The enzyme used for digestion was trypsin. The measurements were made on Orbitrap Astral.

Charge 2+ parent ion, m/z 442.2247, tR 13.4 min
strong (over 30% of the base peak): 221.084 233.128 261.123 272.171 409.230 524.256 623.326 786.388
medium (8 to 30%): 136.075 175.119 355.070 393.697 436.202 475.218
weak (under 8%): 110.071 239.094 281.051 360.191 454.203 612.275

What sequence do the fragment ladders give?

Neutral precursor mass: 882.435 Da, from m/z 442.2247 at charge 2+.

y ions, from the C-terminus, starting at water plus a proton (19.018):
y1 175.119: +156.101 = R
y2 272.171: +97.052 = P
y3 409.230: +137.059 = H
y4 524.256: +115.026 = D
y5 623.326: +99.070 = V
y6 786.388: +163.062 = Y
Taking the last y ion from MH+ leaves 97.05 = P

b series, N-terminal end first, starting from the mass of a proton (1.007):
b2 261.123: +260.116 = perhaps L/I + M(+15.99), or P + Y (order unknown)
b3 360.191: +99.068 = V
b4 475.218: +115.027 = D
b5 612.275: +137.057 = H
Remaining mass between the last b ion and MH+ - H2O: 253.16 = perhaps P + R (order unknown)

PYVDHPR matches; calculated mass 882.435 Da.

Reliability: 99%
Peak assignments: [(110.07, "imm H"), (136.08, "imm Y"), (175.12, "y1"), (233.13, "a2"), (261.12, "b2"), (272.17, "y2"), (360.19, "b3"), (393.70, "y6^2"), (409.23, "y3"), (475.22, "b4"), (524.26, "y4"), (612.28, "b5"), (623.33, "y5"), (786.39, "y6")]